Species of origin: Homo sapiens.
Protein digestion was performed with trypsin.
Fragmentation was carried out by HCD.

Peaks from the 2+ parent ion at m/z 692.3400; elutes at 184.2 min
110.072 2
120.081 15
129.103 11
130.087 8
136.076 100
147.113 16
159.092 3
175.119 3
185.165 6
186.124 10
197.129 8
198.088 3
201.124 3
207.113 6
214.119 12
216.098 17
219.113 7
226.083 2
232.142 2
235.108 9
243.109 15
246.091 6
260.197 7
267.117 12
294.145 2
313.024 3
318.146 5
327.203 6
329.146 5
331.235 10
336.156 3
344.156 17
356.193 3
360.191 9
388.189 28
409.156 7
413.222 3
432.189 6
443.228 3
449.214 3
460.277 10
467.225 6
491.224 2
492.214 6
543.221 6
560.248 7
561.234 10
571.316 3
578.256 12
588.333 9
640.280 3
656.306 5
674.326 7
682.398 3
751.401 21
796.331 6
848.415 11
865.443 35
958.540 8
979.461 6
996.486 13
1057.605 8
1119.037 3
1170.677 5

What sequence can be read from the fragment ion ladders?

Neutral mass 1382.665 Da (precursor m/z 692.3400, 2+).

Reading from the C-terminal end, the y series starts at water plus a proton (19.018):
y1 147.113: +128.095 = K
y2 260.197: +113.084 = L/I
y3 331.235: +71.038 = A
y4 460.277: +129.042 = E
y5 588.333: +128.056 = Q
y6 751.401: +163.068 = Y
y7 865.443: +114.042 = N
y8 996.486: +131.043 = M
Gap between the last y ion and the whole peptide (MH+): 387.19 = an open gap

b series, N-terminal end first, starting from the mass of a proton (1.007):
b ion 388.189: +387.182 = an open gap
b ion 796.331: +408.142 = an open gap

Combined: {387.182}MNYQEALK. These steps give only the mass of each gap. Mass does not tell L from I, so L stands for either.

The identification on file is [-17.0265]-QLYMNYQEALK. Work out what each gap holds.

387.182: [-17.0265]-QLY, 387.179 by calculation
Calculated mass 1382.654 Da; observed 1382.665 Da.

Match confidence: highly likely, 90%
Fragment annotation: y1-H2O+ at 129.103, y1-NH3+ at 130.087, Imm-Y at 136.076, y1+ at 147.113, a2+ at 197.129, b2-H2O+ at 207.113, internal MN at 246.091, y2+ at 260.197, internal QEA at 329.146, y3+ at 331.235, a3+ at 360.191, b3+ at 388.189, internal YMN at 409.156, y4+ at 460.277, y5-NH3+ at 571.316, y5+ at 588.333, y6+ at 751.401, b6+ at 796.331, y7-NH3+ at 848.415, y7+ at 865.443, y8-NH3+ at 979.461, y8+ at 996.486